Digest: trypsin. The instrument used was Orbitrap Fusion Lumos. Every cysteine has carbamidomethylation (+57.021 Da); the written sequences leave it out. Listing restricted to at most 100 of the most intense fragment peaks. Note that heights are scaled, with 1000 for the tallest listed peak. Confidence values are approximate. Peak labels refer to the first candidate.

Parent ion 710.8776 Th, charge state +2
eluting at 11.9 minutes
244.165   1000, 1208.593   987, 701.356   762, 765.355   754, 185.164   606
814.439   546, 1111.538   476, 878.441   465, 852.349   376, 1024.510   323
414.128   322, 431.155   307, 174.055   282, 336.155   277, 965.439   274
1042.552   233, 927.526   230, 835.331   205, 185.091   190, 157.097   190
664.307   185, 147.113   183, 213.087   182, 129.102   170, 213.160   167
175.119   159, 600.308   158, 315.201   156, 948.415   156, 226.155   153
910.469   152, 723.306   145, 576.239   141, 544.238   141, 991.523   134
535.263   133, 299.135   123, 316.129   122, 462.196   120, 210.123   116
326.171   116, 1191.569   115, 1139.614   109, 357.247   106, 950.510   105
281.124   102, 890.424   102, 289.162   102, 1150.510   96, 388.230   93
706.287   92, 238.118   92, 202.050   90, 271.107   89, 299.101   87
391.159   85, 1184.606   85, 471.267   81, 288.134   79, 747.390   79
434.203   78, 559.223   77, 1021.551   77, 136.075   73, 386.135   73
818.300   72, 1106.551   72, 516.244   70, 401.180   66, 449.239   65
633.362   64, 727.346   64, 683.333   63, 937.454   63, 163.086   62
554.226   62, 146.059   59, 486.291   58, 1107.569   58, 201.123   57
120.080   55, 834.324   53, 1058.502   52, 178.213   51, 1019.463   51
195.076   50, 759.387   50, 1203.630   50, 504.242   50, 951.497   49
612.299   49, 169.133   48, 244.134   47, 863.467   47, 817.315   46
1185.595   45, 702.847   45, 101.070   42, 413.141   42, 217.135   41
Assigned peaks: y1 +K (147.11), y2 +P (244.17), y3 +I (357.25), y4 +E (486.29), y5 +F (633.36), y7 +YN (910.47), y8 +N (1024.51), y9 +S (1111.54), y10 +P (1208.59), b2 +VL (213.16), y1-H2O (129.10), y2-H2O (226.16), y8-NH3^2 (504.24), y10-NH3 (1191.57), a2 (185.16), int(PSN-H2O) (281.12), int(PSN) (299.14), int(NFE) (391.16), int(PSNY) (462.20), int(YNFE) (554.23), int(PSNYN) (576.24), int(PSNYNF) (723.31), imm. F (120.08), imm. Y (136.08)
Top hit: VLPSNYNFEIPK
Probability: 99%
Other contenders: none close
Modifications: none
Formula: C67H101N15O19
Precursor mass error: +0.6 ppm
Neutral mass: 1419.741 Da
Stretches of unproven order: V1-L2, Y6-N7